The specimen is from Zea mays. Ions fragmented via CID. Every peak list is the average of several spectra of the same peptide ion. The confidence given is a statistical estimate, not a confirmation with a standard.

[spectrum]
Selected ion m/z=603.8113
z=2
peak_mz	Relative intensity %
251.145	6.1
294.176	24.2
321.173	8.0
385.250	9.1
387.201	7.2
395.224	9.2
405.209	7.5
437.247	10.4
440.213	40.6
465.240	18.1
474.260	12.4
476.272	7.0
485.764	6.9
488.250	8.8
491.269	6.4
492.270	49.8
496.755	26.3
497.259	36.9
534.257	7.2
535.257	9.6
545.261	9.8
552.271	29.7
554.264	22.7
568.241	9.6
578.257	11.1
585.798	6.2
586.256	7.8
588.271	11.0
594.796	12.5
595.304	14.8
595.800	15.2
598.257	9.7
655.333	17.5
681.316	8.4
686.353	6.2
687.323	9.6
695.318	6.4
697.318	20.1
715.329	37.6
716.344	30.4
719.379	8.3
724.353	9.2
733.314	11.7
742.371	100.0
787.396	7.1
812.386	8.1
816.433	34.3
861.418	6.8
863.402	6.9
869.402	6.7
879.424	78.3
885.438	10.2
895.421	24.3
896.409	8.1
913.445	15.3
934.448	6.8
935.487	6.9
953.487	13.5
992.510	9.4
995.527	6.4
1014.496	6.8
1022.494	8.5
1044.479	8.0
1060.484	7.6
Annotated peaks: 251.15 is int. IH | 294.18 is y2 | 395.22 is y3 | 437.25 is a4 | 440.21 is y7(2+) | 465.24 is b4 | 474.26 is y4-18 | 488.25 is y8-17(2+) | 492.27 is y4 | 496.76 is y8(2+) | 534.26 is b5-18 | 545.26 is y9-18(2+) | 552.27 is b5 | 554.26 is y9(2+) | 594.80 is precursor-18(2+) | 595.30 is precursor-17(2+) | 595.80 is precursor-17(2+) isotope | 655.33 is y5 | 697.32 is b6-18 | 715.33 is b6 | 716.34 is b6 isotope | 724.35 is y6-18 | 742.37 is y6 | 812.39 is b7 | 861.42 is y7-18 | 879.42 is y7 | 885.44 is a8 | 895.42 is b8-18 | 913.45 is b8 | 992.51 is y8 | 1060.48 is b9
Peptide call: VDIHSYPTFK
Confidence: 99%
Molecular formula: C57H83N13O16
Monoisotopic mass: 1205.6081 Da
Intensity explained: 68%
Bonds covered: 9 of 9